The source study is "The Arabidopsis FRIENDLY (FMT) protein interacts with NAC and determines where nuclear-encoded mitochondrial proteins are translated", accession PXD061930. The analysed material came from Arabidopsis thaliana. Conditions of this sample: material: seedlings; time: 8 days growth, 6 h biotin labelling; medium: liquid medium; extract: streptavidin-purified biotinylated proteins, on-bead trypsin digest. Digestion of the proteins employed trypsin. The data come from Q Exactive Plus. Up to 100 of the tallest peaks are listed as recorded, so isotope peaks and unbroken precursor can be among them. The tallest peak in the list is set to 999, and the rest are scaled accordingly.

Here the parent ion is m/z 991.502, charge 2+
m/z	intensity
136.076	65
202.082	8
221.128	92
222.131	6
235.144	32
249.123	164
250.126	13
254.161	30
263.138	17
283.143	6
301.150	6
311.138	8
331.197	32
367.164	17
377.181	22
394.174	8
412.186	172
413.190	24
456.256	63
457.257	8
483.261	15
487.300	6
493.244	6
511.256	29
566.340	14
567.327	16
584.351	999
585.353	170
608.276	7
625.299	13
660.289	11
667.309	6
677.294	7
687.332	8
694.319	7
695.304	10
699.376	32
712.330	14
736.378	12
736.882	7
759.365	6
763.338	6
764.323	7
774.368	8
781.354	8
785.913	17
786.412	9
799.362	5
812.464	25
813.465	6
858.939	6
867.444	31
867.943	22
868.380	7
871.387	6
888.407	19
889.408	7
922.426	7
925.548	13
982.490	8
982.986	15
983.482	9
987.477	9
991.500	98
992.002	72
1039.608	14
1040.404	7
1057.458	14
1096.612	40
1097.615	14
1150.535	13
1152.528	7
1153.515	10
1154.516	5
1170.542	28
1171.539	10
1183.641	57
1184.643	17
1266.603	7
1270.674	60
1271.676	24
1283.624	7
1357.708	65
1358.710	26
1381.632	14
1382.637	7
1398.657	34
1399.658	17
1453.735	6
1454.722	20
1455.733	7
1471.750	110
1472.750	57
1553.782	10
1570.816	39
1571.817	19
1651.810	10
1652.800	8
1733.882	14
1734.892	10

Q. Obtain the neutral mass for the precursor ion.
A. In daltons, 1980.989, from (m/z − 1.00728) × 2.

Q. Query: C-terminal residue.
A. K, that is, lysine.

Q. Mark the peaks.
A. 136.076 imm(Y); 202.082 NS internal; 221.128 a2; 222.131 a2 isotope; 235.144 YV-CO internal; 249.123 b2; 250.126 b2 isotope; 254.161 PR internal; 263.138 YV internal; 283.143 FY-CO internal; 301.150 VNS internal; 311.138 FY internal; 331.197 y3; 377.181 YVN internal; 394.174 b3-H2O; 412.186 b3; 413.190 b3 isotope; 483.261 a4; 487.300 y4; 493.244 b4-H2O; 511.256 b4; 566.340 y5-H2O; 567.327 y5-NH3; 584.351 y5; 585.353 y5 isotope; 608.276 b5-NH3; 625.299 b5; 694.319 b6-H2O; 695.304 b6-NH3; 699.376 y6; 712.330 b6; 736.378 y14^2; 736.882 y14^2 isotope; 781.354 b7-H2O; 785.913 y15^2; 786.412 y15^2 isotope; 799.362 b7; 812.464 y7; 813.465 y7 isotope; 858.939 y16-NH3^2; 867.444 y16^2; 867.943 y16^2 isotope; 868.380 b8-H2O; 925.548 y8; 982.490 precursor-H2O^2; 982.986 precursor-NH3^2; 983.482 precursor-NH3^2 isotope; 991.500 precursor^2; 992.002 precursor^2 isotope; 1057.458 b10; 1096.612 y10; 1097.615 y10 isotope; 1152.528 b11-H2O; 1153.515 b11-NH3; 1154.516 b11-NH3 isotope; 1170.542 b11; 1171.539 b11 isotope; 1183.641 y11; 1184.643 y11 isotope; 1266.603 b12-NH3; 1270.674 y12; 1271.676 y12 isotope; 1283.624 b12; 1357.708 y13; 1358.710 y13 isotope; 1381.632 b13-NH3; 1382.637 b13-NH3 isotope; 1398.657 b13; 1399.658 b13 isotope; 1453.735 y14-H2O; 1454.722 y14-NH3; 1455.733 y14-NH3 isotope; 1471.750 y14; 1472.750 y14 isotope; 1553.782 y15-NH3; 1570.816 y15; 1571.817 y15 isotope; 1651.810 b15; 1652.800 b15 isotope; 1733.882 y16; 1734.892 y16 isotope

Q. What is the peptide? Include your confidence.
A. TFYVNSSSGNILDPRPSK, firm, 99%

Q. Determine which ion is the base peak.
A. mz=584.351; ion=y5; description=the last 5 residues (PRPSK), charge 1+

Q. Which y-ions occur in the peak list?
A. y3, y4, y5, y6, y7, y8, y10, y11, y12, y13, y14, y15 and y16.

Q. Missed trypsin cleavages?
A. No site was missed.